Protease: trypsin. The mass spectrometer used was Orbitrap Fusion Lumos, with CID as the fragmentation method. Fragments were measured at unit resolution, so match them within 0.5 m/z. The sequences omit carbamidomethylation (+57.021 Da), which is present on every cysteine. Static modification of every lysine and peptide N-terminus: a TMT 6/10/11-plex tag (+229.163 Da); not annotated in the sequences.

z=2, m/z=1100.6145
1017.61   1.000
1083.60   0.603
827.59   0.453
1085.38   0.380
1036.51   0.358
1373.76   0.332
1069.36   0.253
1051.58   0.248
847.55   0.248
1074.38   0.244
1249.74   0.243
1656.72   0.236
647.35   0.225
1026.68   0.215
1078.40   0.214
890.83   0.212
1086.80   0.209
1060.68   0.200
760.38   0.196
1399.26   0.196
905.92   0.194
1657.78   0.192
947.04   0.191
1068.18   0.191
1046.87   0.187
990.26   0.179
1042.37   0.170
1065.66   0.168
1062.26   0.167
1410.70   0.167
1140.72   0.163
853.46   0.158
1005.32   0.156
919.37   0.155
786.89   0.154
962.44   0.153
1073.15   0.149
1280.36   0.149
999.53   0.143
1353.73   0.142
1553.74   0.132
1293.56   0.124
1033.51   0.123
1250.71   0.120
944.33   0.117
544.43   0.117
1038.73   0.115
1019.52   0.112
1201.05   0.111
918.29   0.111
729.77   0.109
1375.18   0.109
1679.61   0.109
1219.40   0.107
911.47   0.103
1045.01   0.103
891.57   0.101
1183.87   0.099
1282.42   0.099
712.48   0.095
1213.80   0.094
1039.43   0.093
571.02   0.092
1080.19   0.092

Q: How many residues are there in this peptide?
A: 19 residues.

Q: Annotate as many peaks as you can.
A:
| m/z | ion |
|---|---|
| 827.59 | b7+ |
| 1373.76 | y12+ |
| 1069.36 | b9+ |
| 1051.58 | b9-H2O+ |
| 847.55 | y6+ |
| 1656.72 | y15+ |
| 647.35 | y4+ |
| 1060.68 | y9+ |
| 760.38 | y5+ |
| 1657.78 | y15+ isotope |
| 1140.72 | b10+ |
| 1353.73 | b13+ |
| 1553.74 | b15+ |
| 544.43 | b4+ |
| 918.29 | y7+ |
| 712.48 | b6+ |

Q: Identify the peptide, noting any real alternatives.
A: GGTVPADLEAAAASLPSSK, very strong

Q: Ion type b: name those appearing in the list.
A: b4, b6, b7, b9, b10, b13 and b15.

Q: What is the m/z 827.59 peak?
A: The peak at m/z 827.59 comes from b7+, that is, the first 7 residues (GGTVPAD), charge 1+.

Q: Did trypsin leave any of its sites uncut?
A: No missed sites.